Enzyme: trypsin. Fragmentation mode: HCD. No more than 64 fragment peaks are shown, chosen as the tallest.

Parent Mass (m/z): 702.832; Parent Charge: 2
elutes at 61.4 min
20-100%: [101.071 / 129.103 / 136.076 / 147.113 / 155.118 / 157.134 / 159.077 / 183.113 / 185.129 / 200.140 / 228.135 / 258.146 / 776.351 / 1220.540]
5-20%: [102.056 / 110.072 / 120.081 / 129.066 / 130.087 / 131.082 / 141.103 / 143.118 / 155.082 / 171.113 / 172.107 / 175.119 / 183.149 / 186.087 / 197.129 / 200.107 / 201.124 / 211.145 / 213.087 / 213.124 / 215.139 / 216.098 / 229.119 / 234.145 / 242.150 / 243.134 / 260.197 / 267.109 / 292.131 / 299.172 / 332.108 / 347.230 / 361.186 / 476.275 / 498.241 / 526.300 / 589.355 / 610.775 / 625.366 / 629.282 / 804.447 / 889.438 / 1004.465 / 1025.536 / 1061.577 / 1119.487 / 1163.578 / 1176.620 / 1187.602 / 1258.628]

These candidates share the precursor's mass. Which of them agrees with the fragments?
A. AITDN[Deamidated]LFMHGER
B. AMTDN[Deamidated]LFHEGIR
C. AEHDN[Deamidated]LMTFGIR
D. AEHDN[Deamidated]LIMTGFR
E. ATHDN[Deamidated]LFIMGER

A fits best.

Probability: 0.99
Peaks accounted for: 102.056 (immonium E) | 110.072 (immonium H) | 120.081 (immonium F) | 157.134 (a2) | 175.119 (y1) | 185.129 (b2) | 332.108 (int(TDN[Deamidated])) | 361.186 (y3) | 498.241 (y4) | 610.775 (y10++) | 629.282 (y5) | 776.351 (y6) | 889.438 (y7) | 1004.465 (y8) | 1119.487 (y9) | 1220.540 (y10)